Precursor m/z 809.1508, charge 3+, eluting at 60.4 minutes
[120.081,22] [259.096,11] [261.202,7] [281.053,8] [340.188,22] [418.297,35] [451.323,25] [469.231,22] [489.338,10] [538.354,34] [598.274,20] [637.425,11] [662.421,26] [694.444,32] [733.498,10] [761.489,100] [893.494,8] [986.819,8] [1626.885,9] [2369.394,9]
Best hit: (tmtpro)-LPFVPLEEEFILGVSK(tmtpro) (90%)
Modified residues: a TMTpro tag on the N-terminus and a TMTpro tag on K16
Formula: C104[13C]14H187N19[15N]4O30
Calculated mass: 2424.4165 Da
Intensity explained: 86%
Species: Mus musculus
Measured neutral mass: 2424.431 Da
Residues whose order the peaks leave open: P2-F3, P5-L12
Ion assignments:
761.489	b4+
418.297	b1+
538.354	y2+
694.444	y4+
662.421	b3+
451.323	y1+
469.231	int. PLEE
340.188	int. PLE
120.081	Imm-F
598.274	int. PLEEE
259.096	int. EE
637.425	y3+
733.498	a4+

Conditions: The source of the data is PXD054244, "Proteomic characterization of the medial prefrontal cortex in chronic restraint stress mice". Species of origin: Mus musculus. Recorded for this sample: material: medial prefrontal cortex. The digestion used trypsin. Instrument: Orbitrap Fusion Lumos.